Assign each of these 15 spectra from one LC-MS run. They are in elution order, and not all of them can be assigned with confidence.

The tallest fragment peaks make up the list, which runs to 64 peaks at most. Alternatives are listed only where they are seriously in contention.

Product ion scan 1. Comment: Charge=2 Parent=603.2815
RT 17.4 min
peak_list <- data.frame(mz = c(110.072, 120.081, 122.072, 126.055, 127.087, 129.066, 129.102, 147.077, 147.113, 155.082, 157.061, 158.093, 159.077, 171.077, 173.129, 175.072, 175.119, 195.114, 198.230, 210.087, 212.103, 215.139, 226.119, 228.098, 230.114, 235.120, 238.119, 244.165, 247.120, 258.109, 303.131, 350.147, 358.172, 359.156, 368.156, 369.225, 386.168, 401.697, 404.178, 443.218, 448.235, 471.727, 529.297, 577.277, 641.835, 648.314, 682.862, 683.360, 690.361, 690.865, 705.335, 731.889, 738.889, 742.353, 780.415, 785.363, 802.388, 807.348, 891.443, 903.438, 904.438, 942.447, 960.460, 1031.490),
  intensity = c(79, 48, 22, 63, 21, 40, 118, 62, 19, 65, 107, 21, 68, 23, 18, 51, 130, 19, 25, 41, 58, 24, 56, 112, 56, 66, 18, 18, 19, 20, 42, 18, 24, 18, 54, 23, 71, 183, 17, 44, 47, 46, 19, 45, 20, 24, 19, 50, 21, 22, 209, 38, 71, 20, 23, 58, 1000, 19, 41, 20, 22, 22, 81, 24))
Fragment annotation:
ion	m/z
y7	802.388
y6	705.335
y7^2	401.697
y1	175.119
b3-H2O	228.098
b2-H2O	157.061
y9	960.460
b5-H2O	386.168
int(SA)	159.077
int(PG)	155.082
a2	147.077
y7-NH3	785.363
int(AGT-H2O)	212.103
int(PGA)	226.119
int(AGT)	230.114
b2	175.072
y3	448.235
y9-H2O^2	471.727
y4	577.277
y8-H2O^2	443.218
b4	303.131
int(AG)	129.066
y10	1031.490
y5	648.314
y9-H2O	942.447
y8+i	904.438
int(PG-CO)	127.087
y1-NH3	158.093
int(GAE)	258.109
y8	903.438
b5	404.178
Rank 1: SSAGTPGAEC[+57.0215]LR
Probability correct: 99%
Source protein: Mucin-5B (MUC5B, Q9HC84)
Protein positions: 806-817
Cleavage: one end was not made by the enzyme

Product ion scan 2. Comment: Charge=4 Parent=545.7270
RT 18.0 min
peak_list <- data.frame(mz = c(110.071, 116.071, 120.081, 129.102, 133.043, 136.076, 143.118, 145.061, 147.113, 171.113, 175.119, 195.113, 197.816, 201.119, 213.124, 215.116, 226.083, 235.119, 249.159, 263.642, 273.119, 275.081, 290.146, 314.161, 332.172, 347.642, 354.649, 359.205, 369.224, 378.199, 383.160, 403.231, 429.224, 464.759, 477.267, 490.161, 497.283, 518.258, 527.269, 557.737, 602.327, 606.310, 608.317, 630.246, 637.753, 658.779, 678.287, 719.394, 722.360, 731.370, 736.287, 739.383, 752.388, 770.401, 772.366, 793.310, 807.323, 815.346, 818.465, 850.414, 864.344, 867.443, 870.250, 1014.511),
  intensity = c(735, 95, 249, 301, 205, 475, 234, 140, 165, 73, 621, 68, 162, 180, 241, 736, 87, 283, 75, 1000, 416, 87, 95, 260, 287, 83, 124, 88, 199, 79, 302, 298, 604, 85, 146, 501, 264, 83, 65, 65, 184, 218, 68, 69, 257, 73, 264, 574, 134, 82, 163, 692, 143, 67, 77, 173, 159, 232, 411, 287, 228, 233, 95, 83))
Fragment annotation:
ion	m/z
immonium H	110.071
y1	175.119
immonium Y	136.076
y2-NH3	273.119
y3	403.231
y5	678.287
immonium F	120.081
y6	815.346
b7	864.344
immonium C(cam)	133.043
b6	793.310
y2	290.146
y4	518.258
y10^2	658.779
b5	630.246
Rank 1: [+57.0215]-AGC[+57.0215]HFYAVC[+57.0215]NQHC[+57.0215]DIDR
Probability correct: 50%
Other candidates: AGC[+57.0215]H[+57.0215]FYAVC[+57.0215]NQHC[+57.0215]DIDR [15%]

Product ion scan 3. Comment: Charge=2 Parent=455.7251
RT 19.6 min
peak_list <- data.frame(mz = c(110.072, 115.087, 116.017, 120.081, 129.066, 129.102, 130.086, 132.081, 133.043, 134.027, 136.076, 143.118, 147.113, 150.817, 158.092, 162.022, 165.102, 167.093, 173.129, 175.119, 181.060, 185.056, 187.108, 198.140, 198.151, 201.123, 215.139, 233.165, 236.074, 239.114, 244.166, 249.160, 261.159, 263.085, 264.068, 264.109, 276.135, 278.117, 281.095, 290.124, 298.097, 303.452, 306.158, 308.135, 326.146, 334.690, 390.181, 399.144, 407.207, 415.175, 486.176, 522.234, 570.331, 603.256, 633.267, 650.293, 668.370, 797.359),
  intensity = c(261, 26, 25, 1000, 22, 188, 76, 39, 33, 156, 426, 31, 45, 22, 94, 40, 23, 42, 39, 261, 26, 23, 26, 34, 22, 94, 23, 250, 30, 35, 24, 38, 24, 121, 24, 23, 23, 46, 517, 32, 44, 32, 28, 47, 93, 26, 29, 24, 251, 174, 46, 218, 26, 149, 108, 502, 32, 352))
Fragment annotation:
ion	m/z
immonium F	120.081
y5	650.293
y6	797.359
y1	175.119
y3	407.207
a2	233.165
y4	522.234
y5-NH3	633.267
y1-NH3	158.092
y3-NH3	390.181
y2	306.158
b2	261.159
int(FQ)	276.135
Rank 1: IFQDTMR
Probability correct: 99%
Source protein: Pulmonary surfactant-associated protein B (SFTPB, P07988)
Protein positions: 87-93
Cleavage: one end was not made by the enzyme

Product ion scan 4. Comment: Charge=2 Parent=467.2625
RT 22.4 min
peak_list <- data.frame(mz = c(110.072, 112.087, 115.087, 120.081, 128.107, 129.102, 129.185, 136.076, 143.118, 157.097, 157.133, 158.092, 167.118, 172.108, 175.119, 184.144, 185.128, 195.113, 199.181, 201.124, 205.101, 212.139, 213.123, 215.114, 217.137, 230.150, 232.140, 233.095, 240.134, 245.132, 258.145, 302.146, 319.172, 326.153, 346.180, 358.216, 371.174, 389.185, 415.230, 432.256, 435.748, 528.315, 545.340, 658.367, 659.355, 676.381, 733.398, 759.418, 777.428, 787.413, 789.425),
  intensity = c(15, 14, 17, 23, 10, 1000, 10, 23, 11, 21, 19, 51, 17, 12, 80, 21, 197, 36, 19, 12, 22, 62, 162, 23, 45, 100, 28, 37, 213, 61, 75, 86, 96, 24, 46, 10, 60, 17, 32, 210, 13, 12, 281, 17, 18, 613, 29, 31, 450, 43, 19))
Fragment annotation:
ion	m/z
a1	129.102
y6	676.381
y7	777.428
y5	545.340
b2-H2O	240.134
y4	432.256
a2	230.150
y3	319.172
y3-NH3	302.146
y1	175.119
b2	258.145
int(ML)	245.132
b3-H2O	371.174
y1-NH3	158.092
int(TML)	346.180
int(ML-CO)	217.137
int(TM)	233.095
y4-NH3	415.230
y2	232.140
y2-NH3	215.114
int(TM-CO)	205.101
b1	157.097
y6-NH3	659.355
y6-H2O	658.367
b3	389.185
immonium R-NH3	112.087
y5-NH3	528.315
int(IS)	201.124
int(MLI)	358.216
Rank 1: [+57.0215]-VTMLISGR
Probability correct: 85%
Source protein: Lipocalin-1 (LCN1, P31025)
Protein positions: 71-78

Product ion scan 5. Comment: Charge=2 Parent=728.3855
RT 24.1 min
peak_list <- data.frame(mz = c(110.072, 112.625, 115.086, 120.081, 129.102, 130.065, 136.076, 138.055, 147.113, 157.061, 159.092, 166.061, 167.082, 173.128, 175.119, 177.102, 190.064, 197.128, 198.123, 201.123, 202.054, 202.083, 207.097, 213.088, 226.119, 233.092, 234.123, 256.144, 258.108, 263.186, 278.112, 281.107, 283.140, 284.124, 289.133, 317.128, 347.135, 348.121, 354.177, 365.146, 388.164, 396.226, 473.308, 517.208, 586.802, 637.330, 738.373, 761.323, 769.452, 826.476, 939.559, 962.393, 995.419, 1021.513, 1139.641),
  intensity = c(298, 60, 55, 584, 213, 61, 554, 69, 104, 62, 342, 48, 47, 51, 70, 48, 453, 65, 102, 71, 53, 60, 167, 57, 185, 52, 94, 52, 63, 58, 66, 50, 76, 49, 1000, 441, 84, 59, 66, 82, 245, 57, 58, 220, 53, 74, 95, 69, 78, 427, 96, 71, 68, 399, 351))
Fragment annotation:
ion	m/z
a2	289.133
a1	190.064
b2	317.128
y9	826.476
y12	1139.641
b3	388.164
b4	517.208
y1-H2O	129.102
int(PQ)	226.119
y1	147.113
int(PQ-CO)	198.123
y10	939.559
y8	769.452
int(GPQ)	283.140
int(GPQA)	354.177
y5	473.308
int(LGPQ)	396.226
Rank 1: [+57.0215]-C[+57.0215]VAELGPQAVGAVK
Probability correct: 70%

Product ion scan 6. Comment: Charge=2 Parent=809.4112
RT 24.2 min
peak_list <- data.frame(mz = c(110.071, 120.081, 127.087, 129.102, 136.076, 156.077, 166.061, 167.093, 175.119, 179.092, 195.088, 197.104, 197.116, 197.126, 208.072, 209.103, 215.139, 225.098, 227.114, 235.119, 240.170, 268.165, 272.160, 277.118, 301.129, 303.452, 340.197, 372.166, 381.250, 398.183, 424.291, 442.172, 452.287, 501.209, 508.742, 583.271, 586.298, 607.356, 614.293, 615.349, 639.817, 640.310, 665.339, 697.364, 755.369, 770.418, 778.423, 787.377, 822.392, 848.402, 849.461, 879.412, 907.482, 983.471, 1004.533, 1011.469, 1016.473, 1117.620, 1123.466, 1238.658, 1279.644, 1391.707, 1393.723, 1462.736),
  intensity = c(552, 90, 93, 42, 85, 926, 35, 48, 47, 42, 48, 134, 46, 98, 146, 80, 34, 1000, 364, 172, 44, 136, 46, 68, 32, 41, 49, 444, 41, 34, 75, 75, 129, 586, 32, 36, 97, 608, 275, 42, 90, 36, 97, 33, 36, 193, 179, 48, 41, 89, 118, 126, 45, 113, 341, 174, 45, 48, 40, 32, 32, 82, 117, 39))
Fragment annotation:
ion	m/z
b2	225.098
y1	156.077
y6	607.356
b4	501.209
immonium H	110.071
b3	372.166
y2	227.114
y9	1004.533
b5	614.293
y7	770.418
b8	1011.469
int(PH)	235.119
int(PGL)	268.165
a2	197.104
int(PGLLA)	452.287
y12	1393.723
a8	983.471
a5	586.298
int(PHYPGL)	665.339
b11^2	639.817
immonium F	120.081
b7	848.402
immonium Y	136.076
b12	1391.707
y2-H2O	209.103
int(FE)	277.118
y3	340.197
y10	1117.620
y8	907.482
int(PGLL)	381.250
b13	1462.736
b10^2	583.271
int(PHY)	398.183
y12^2	697.364
int(HY)	301.129
Rank 1: SHFELPHYPGLLAH
Probability correct: 99%
Source protein: Mucin-7 (MUC7, Q8TAX7)
Protein positions: 41-54
Cleavage: one end was not made by the enzyme

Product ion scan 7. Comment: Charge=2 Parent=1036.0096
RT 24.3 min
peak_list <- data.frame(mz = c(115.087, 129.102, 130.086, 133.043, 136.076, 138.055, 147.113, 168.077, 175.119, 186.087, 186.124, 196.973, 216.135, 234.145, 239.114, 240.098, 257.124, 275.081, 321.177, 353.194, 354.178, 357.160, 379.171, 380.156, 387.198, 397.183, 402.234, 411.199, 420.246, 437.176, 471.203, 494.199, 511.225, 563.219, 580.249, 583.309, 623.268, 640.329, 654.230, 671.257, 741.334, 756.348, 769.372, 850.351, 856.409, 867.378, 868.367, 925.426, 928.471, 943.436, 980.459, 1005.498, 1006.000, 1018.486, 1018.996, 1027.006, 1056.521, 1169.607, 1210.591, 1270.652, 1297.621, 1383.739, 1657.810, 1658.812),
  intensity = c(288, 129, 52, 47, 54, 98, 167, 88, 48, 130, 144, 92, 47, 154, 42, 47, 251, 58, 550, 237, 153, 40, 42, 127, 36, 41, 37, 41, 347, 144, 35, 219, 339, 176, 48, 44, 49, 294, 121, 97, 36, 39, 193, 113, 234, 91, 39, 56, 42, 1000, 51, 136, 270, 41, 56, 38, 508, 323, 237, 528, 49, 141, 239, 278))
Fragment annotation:
ion	m/z
y9	943.436
y3	321.177
y12	1270.652
y10	1056.521
y4	420.246
b6-NH3	511.225
y11	1169.607
y6	640.329
y16+i	1658.812
y16	1657.810
y8	856.409
y7	769.372
y1	147.113
y2	234.145
y13	1383.739
y1-H2O	129.102
b7-NH3	671.257
int(GGC[+57.0215])	275.081
y9-H2O	925.426
immonium Y	136.076
y1-NH3	130.086
y2-H2O	216.135
immonium C(cam)	133.043
b3-H2O	240.098
y5	583.309
b4-NH3	397.183
precursor-H2O^2	1027.006
y4-H2O	402.234
Rank 1: Q[+0.9840]GARGGC[+57.0215]ITLISSEGYVSSK
Probability correct: 90%
Source protein: Polymeric immunoglobulin receptor (PIGR, P01833)
Protein positions: 58-77

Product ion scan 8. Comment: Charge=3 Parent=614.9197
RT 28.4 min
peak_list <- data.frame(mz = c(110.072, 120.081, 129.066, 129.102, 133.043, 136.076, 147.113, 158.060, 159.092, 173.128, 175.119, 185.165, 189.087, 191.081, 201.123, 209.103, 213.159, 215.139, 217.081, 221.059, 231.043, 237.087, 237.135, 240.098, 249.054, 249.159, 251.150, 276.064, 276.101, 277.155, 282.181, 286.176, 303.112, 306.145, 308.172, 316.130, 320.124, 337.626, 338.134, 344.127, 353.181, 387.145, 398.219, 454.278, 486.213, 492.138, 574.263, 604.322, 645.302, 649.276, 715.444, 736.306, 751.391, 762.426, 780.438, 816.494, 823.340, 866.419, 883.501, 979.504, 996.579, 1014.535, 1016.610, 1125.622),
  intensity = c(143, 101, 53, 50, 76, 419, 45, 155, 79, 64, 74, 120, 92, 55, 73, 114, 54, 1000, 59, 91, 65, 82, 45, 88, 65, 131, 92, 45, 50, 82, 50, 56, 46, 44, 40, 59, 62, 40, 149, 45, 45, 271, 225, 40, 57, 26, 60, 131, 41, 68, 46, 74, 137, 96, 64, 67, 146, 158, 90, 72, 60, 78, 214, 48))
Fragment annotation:
ion	m/z
immonium Y	136.076
y3	387.145
int(SSY)	338.134
y7	823.340
immonium H	110.072
a2	189.087
immonium C(cam)	133.043
y6	736.306
y5	649.276
int(SSY-H2O)	320.124
b2	217.081
y4	486.213
int(C[+57.0215]AA)	303.112
int(VHA)	308.172
b4	492.138
Rank 1: SEDC[+57.0215]LC[+57.0215]AALSSYVHAC[+57.0215]
Probability correct: 90%
Cleavage: one end was not made by the enzyme

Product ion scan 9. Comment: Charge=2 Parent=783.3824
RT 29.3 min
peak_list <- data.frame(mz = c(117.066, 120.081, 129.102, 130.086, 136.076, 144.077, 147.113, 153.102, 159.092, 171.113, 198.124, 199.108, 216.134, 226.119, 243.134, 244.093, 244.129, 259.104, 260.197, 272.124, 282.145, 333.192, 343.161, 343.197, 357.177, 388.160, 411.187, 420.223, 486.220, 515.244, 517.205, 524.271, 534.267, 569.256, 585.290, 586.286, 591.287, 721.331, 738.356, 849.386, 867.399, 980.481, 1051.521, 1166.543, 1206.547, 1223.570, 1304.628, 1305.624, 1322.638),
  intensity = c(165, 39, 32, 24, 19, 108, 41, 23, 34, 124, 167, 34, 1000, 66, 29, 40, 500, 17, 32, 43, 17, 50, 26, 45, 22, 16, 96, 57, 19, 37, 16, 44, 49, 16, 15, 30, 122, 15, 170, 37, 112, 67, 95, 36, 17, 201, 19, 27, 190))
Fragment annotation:
ion	m/z
a2	216.134
b2	244.129
y11	1223.570
y12	1322.638
y6	738.356
a1	117.066
y5	591.287
y7	867.399
y9	1051.521
y8	980.481
b2-H2O	226.119
y3	420.223
y2	333.192
y4	534.267
b3	343.197
int(VGD)	272.124
y1	147.113
int(GDA)	244.093
immonium F	120.081
b5	515.244
y7-H2O	849.386
y10	1166.543
immonium W	159.092
y1-H2O	129.102
b6	586.286
int(LE)	243.134
y12-H2O+i	1305.624
int(VGDA)	343.161
y1-NH3	130.086
int(GDAL)	357.177
y12-H2O	1304.628
int(GNS)	259.104
y11-NH3	1206.547
int(NSW)	388.160
y6-NH3	721.331
Rank 1: [+57.0215]-SVVGDALEFGNSWK
Probability correct: 60%

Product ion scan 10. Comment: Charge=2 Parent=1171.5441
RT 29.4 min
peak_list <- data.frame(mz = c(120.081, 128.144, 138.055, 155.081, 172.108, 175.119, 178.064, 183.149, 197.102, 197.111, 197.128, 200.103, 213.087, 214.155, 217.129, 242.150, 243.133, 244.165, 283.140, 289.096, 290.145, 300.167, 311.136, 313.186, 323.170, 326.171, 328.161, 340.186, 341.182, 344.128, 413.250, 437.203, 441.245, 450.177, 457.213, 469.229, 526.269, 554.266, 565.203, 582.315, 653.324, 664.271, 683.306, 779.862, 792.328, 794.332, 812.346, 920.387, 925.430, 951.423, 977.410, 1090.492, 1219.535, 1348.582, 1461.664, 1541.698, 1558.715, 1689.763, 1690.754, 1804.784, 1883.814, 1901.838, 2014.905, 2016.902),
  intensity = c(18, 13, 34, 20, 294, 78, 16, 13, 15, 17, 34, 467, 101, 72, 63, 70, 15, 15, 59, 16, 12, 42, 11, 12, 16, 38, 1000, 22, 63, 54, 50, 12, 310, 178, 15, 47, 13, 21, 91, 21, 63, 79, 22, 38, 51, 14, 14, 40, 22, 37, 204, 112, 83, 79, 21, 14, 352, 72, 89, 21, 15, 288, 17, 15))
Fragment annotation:
ion	m/z
b3	328.161
b2	200.103
y13	1558.715
b4	441.245
a2	172.108
y16	1901.838
y8	977.410
y3	450.177
y9	1090.492
int(PD)	213.087
y4	565.203
y14+i	1690.754
y10	1219.535
y11	1348.582
y5	664.271
y1	175.119
int(QL-CO)	214.155
y14	1689.763
int(QL)	242.150
b6	653.324
int(PDM)	344.128
y6	792.328
a4	413.250
int(PLEE)	469.229
a3	300.167
y7	920.387
int(LPD)	326.171
y13^2	779.862
y16^2	951.423
int(PLE)	340.186
int(PDMPLE)	683.306
y12	1461.664
y15	1804.784
int(PDMPL)	554.266
int(PLEEL)	582.315
y17	2014.905
y16-H2O	1883.814
int(LE)	243.133
int(LPDM)	457.213
y13-NH3	1541.698
int(AQL)	313.186
y2	290.145
b3-NH3	311.136
Rank 1: [+57.0215]-AAQLPDMPLEELGQQVDC[+57.0215]DR
Probability correct: 75%

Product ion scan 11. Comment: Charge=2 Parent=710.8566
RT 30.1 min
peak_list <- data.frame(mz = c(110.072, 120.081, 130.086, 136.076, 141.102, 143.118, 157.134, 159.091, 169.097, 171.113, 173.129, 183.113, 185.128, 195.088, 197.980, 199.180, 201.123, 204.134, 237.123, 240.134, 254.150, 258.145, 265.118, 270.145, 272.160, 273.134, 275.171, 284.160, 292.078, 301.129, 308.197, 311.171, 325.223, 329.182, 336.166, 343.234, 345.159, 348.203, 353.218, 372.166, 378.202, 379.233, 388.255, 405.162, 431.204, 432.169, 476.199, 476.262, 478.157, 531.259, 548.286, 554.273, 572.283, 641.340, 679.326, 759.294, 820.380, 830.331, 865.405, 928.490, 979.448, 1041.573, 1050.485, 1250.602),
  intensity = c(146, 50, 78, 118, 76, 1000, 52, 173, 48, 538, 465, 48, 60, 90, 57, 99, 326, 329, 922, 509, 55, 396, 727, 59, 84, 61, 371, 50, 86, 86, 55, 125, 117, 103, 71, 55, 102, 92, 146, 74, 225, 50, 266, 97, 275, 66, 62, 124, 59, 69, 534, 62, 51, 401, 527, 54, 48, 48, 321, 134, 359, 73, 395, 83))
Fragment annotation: no assignments
Rank 1: no peptide assigned

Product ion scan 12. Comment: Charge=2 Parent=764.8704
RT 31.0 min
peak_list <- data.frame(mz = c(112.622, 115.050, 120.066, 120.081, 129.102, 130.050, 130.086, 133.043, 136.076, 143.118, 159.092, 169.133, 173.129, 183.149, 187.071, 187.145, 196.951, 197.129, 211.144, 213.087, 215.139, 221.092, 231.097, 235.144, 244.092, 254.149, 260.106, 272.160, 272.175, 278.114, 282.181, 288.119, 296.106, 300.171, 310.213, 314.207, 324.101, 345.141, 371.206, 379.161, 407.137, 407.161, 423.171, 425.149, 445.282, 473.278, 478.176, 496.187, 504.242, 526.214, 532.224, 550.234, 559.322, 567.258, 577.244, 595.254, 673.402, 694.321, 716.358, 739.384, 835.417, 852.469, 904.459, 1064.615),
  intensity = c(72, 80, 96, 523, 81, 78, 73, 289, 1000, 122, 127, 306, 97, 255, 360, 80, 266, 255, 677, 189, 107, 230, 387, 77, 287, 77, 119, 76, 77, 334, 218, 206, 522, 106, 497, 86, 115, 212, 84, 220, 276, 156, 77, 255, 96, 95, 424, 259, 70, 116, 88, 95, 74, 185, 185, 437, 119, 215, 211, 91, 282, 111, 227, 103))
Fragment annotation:
ion	m/z
immonium Y	136.076
int(PL)	211.144
a2	296.106
int(VPL)	310.213
b5	595.254
b4-H2O	478.176
y2-H2O	231.097
int(GE)	187.071
int(YGG)	278.114
int(VP-CO)	169.133
a1	133.043
int(GGE)	244.092
y8	835.417
b3-H2O	407.137
b4	496.187
int(PL-CO)	183.149
b3	425.149
int(VP)	197.129
int(YG)	221.092
b8	904.459
b6	694.321
y4-H2O	345.141
y3-H2O	288.119
b5-H2O	577.244
a5	567.258
y5	526.214
b2	324.101
y1	120.066
int(PLVY)	473.278
int(GG)	115.050
int(TAV-H2O)	254.149
int(TAV)	272.160
Rank 1: C[+57.0215]YTAVVPLVYGGET
Probability correct: 99%
Source protein: Immunoglobulin J chain (JCHAIN, P01591)
Protein positions: 131-144
Cleavage: one end was not made by the enzyme

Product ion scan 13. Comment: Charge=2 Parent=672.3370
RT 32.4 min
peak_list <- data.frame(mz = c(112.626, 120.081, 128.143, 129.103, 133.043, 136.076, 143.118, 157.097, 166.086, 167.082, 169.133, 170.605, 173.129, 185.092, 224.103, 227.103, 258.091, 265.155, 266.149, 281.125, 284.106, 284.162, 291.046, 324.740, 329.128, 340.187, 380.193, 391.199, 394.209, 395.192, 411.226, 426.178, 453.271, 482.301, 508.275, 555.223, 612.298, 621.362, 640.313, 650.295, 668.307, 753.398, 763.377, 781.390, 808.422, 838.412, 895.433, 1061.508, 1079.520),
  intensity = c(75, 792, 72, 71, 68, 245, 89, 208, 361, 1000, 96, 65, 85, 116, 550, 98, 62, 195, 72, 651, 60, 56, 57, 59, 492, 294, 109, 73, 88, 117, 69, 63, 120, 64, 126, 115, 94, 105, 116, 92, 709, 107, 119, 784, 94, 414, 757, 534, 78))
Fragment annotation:
ion	m/z
int(PS-H2O)	167.082
immonium F	120.081
b7	781.390
b9	895.433
b6	668.307
b11-H2O	1061.508
b3	329.128
b8	838.412
y1	166.086
int(PEL)	340.187
int(PS-CO)	157.097
y2	265.155
int(PAPEL)	508.275
int(PELL)	453.271
b7-H2O	763.377
int(PAPE)	395.192
int(PS)	185.092
a6	640.313
b5	555.223
a7	753.398
int(PAPELL)	621.362
int(PE)	227.103
b6-H2O	650.295
b11	1079.520
int(PAP)	266.149
int(APEL)	411.226
a1	133.043
b4	426.178
b2	258.091
int(PSV)	284.162
Rank 1: C[+57.0215]PAPELLGGPSVF
Probability correct: 98%
Cleavage: one end was not made by the enzyme

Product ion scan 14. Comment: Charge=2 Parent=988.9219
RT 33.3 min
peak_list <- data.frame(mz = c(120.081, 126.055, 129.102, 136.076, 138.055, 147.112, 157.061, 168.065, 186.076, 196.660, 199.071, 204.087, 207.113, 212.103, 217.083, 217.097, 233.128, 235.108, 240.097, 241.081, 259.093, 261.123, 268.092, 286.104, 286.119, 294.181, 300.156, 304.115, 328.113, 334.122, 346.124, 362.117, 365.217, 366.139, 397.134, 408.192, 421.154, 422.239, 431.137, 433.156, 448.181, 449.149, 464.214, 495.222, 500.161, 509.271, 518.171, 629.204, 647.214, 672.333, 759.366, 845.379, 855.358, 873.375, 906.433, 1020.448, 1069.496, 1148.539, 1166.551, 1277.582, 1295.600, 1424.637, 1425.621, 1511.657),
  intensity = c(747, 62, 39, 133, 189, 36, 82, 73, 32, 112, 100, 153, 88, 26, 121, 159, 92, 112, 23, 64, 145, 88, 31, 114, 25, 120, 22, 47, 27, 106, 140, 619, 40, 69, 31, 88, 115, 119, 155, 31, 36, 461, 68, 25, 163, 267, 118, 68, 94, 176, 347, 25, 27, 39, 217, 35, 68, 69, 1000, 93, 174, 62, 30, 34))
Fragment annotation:
ion	m/z
y10	1166.551
immonium F	120.081
y7	759.366
y5	509.271
y8	906.433
y6	672.333
y11	1295.600
int(FS-H2O)	217.097
int(Q[+0.9840]E)	259.093
int(SQ[+0.9840]E)	346.124
immonium Y	136.076
int(SQ[+0.9840])	217.083
y2	294.181
y4	422.239
int(SSQ[+0.9840]-H2O)	286.104
int(FS)	235.108
int(SQ[+0.9840]-H2O)	199.071
y11-H2O	1277.582
int(PY-CO)	233.128
int(PY)	261.123
int(PYF)	408.192
int(FS-CO)	207.113
y10-H2O	1148.539
y9	1069.496
int(Q[+0.9840]E-H2O)	241.081
y12	1424.637
int(SSQ[+0.9840])	304.115
y3	365.217
y1-H2O	129.102
y1	147.112
y13	1511.657
int(SSQ[+0.9840]E)	433.156
int(SQ[+0.9840]E-H2O)	328.113
int(PYFS)	495.222
Rank 1: C[+57.0215]AFSSQ[+0.9840]EPYFSYSGAFK
Probability correct: 99%
Source protein: Lactotransferrin (LTF, P02788)
Protein positions: 200-216

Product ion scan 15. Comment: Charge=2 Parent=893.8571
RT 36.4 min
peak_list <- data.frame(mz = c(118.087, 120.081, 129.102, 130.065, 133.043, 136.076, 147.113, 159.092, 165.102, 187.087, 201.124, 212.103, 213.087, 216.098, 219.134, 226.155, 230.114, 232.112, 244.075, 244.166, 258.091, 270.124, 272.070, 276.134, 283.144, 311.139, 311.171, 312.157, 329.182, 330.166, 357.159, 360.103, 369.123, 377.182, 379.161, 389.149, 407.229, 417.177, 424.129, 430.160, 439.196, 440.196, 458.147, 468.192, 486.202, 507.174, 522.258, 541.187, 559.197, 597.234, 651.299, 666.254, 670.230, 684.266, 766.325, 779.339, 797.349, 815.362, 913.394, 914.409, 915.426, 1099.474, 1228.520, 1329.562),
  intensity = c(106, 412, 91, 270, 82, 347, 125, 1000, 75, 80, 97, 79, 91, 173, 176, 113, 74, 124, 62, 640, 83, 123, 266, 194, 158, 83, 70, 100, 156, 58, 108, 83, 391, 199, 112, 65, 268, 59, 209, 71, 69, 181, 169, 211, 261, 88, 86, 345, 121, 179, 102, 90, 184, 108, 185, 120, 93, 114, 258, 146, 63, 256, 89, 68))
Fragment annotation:
ion	m/z
immonium W	159.092
y2	244.166
immonium F	120.081
immonium Y	136.076
b4-H2O	541.187
y3	407.229
b2	272.070
y7	913.394
y8	1099.474
y6	766.325
b5-H2O	670.230
b3	458.147
y1	147.113
b4	559.197
y2-H2O	226.155
y5	651.299
y1-H2O	129.102
y9	1228.520
int(FDED)	507.174
y4	522.258
int(DED)	360.103
a1	133.043
y10	1329.562
a2	244.075
int(WTE)	417.177
Rank 1: C[+57.0215]Q[-17.0265]WTEWFDEDYPK
Probability correct: 75%

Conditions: Sample origin: Homo sapiens. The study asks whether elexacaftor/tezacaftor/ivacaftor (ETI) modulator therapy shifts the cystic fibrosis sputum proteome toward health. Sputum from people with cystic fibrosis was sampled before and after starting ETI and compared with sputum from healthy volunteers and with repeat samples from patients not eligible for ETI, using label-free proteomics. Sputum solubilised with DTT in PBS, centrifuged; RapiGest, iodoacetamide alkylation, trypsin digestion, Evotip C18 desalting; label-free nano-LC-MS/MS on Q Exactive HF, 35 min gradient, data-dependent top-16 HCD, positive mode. Sample details: material: sputum. Proteins were cut into peptides with trypsin. Recorded on Q Exactive HF.